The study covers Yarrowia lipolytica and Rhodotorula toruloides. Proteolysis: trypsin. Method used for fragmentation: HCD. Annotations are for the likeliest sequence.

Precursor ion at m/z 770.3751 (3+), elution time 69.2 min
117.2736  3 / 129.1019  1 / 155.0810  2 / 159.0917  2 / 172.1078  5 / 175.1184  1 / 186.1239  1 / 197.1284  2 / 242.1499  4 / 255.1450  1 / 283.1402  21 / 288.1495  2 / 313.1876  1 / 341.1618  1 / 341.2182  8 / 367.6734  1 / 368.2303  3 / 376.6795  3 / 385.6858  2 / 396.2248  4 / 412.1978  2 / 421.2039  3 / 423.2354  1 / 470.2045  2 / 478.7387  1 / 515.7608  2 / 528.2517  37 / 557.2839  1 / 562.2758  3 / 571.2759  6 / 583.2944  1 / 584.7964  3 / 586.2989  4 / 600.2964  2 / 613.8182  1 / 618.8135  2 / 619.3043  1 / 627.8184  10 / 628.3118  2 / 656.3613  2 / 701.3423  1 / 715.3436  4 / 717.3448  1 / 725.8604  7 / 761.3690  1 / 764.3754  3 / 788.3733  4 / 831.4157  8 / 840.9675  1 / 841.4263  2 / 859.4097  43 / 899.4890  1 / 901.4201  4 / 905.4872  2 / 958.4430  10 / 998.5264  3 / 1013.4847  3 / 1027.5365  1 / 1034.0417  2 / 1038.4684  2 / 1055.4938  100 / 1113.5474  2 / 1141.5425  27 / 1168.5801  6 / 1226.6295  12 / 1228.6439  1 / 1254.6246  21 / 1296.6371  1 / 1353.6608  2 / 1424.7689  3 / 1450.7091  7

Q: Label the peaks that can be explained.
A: y1 175.12, y3 423.24, y4 586.30, y5 715.34, y6 901.42, y7 958.44, y8 1055.49, y8++ 528.25, y9 1168.58, y9++ 584.80, y10 1296.64, y11 1353.66, y12 1450.71, y12++ 725.86, b2 288.15, b6 600.30, b7 701.34, b8 788.37, b9 859.41, b10++ 478.74, b11 1013.48, b12 1141.54, b12++ 571.28, b13 1254.62, b13++ 627.82, y8-NH3 1038.47, y12-NH3++ 717.34, b8-H2O++ 385.69, b9-H2O++ 421.20, b12-H2O++ 562.28, b13-H2O++ 618.81, b13-NH3++ 619.30, a9 831.42, a12 1113.55, a13 1226.63, p-H2O+++ 764.38, internal PG 155.08, internal QI 242.15, internal PGQ 283.14, internal PGW 341.16, internal PGQI 396.22, internal PGWE 470.20, Imm-W 159.09

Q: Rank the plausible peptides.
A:
- RMPGGTTSAPGQIPGWEYFTR (almost certain, 99%)

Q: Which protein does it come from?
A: RHTO0S09e05138g1_1 (RHTO0S_09e05138g, A0A061BC52, Rhodotorula toruloides), residues 1918 to 1938 (other genes whose proteins hold it: 1).